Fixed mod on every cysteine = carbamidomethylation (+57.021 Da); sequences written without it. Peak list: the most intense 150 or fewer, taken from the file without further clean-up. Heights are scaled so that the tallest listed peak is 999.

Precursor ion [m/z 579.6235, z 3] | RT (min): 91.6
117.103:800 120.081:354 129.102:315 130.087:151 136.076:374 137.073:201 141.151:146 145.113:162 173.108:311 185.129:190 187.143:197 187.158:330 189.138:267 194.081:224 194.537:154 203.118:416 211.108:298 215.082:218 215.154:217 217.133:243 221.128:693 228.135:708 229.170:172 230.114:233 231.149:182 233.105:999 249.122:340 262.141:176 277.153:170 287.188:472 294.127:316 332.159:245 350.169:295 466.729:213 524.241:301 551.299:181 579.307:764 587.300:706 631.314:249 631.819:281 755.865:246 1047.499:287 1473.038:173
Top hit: VQTFTIDCGKPVEDK
Reliability: strong, 90%
Chemical formula: C75H121N19O26S
Monoisotopic mass: 1735.8451 Da
Intensity explained: 33%
Bond coverage: 6 of 14
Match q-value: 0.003
From protein: Large ribosomal subunit protein eL22 (LOC112288229, A0A2K1JSZ1)
Position in protein: 20-34
Species: Physcomitrium patens
Order taken from the database: V1-Q2, T3-F4, T5-I6, C8-K10, P11-E13, D14-K15
Assignments:
228.14,b(2)+
587.30,y(5)+
120.08,imm. F
129.10,y(1)-H2O+
524.24,y(9)++
211.11,b(2)-NH3+
350.17,TFT internal
1047.50,y(9)+
631.82,y(11)++ isotope
631.31,y(11)++
332.16,TFT-H2O internal
466.73,y(8)++
262.14,y(2)+
130.09,y(1)-NH3+

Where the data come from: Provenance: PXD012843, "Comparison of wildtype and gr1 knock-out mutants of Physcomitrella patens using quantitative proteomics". Taxonomy: Physcomitrium patens. Recorded for this sample: material: protonema; treatment: low light; mixed genotypes: wild type background (plastid roGFP2 sensor line) and gr1 knockout. Digest: trypsin. The spectra come from Q Exactive, and fragmentation was by HCD.